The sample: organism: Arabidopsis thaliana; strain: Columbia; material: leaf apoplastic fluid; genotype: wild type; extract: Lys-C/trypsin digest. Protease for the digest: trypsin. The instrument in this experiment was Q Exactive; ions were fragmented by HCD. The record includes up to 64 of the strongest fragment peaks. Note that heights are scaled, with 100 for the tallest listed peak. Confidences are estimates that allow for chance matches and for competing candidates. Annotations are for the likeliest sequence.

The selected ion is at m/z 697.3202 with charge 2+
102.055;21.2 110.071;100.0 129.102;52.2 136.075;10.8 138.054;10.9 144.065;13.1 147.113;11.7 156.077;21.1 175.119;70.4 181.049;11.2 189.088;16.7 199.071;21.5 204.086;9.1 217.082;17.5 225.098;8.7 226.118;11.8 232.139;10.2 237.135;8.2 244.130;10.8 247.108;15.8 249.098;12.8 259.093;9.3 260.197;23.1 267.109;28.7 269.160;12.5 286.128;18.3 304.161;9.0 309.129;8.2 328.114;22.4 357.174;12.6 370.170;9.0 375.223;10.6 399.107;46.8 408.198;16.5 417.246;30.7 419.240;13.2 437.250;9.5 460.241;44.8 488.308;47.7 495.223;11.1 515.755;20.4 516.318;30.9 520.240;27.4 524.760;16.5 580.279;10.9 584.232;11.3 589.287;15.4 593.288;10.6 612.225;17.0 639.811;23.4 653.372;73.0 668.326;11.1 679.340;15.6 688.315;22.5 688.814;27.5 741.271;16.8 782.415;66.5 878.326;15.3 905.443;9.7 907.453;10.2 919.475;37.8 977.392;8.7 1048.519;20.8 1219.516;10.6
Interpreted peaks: y1 +R = 175.12, y2 +E = 304.16, y3 +L = 417.25, y4 +V = 516.32, y5 +H = 653.37, y6 +E = 782.42, y7 +H = 919.48, y7²⁺ = 460.24, y8 +E = 1048.52, y8²⁺ = 524.76, y9²⁺ +E = 589.29, y10²⁺ +T = 639.81, b2 +DT = 217.08, b5 +EEH = 612.23, b6 +E = 741.27, b7 +H = 878.33, b8 +V = 977.39, b10 +LE = 1219.52, y8-H2O²⁺ = 515.76, y9-H2O²⁺ = 580.28, b2-H2O = 199.07, b3-H2O = 328.11, a2 = 189.09, a5 = 584.23, parent-H2O²⁺ = 688.32, parent-NH3²⁺ = 688.81, int(HV) = 237.14, int(EH-H2O) = 249.10, int(EE) = 259.09, int(EH) = 267.11, imm. E = 102.06, imm. H = 110.07
Sequences that fit:
1) DTEEHEHVLER [almost certain, 99%]
Mods: none | Formula: C57H88N18O23 | Theoretical neutral mass: 1392.6270 Da | Precursor mass error: -0.8 ppm | Bond coverage: 10 of 10 | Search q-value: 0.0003 | Measured neutral mass: 1392.626 Da | Residues whose order the peaks leave open: none